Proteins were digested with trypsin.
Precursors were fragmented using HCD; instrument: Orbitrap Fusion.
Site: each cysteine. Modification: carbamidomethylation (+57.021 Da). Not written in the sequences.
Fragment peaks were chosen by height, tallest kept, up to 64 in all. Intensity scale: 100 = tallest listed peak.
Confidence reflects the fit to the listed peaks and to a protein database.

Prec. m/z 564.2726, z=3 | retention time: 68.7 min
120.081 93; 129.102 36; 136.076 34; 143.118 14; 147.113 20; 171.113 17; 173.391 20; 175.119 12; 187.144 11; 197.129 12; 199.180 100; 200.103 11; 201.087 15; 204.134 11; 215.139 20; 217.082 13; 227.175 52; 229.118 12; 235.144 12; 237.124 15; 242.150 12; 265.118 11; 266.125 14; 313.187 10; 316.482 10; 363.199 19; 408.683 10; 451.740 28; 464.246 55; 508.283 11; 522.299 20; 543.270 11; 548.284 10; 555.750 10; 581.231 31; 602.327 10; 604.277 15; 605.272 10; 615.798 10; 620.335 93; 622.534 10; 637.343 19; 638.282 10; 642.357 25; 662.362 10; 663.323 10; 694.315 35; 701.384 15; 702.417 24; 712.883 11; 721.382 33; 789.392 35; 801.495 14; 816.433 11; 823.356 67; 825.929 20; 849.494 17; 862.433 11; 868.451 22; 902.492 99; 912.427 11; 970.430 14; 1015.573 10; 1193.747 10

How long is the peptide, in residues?
15 residues long.

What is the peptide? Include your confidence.
HQEEGLEFTGVTTSR
Confidence in the match: secure, 99%
Other candidates: none close

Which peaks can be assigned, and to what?
y1 at 175.119 | y3 at 363.199 | y4 at 464.246 | y6 at 620.335 | y7 at 721.382 | y8 at 868.451 | b2 at 266.125 | b5 at 581.231 | b6 at 694.315 | b7 at 823.356 | b8 at 970.430 | y6-H2O at 602.327 | b10-H2O++ at 555.750 | Imm-F at 120.081

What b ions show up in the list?
b2, b5, b6, b7 and b8.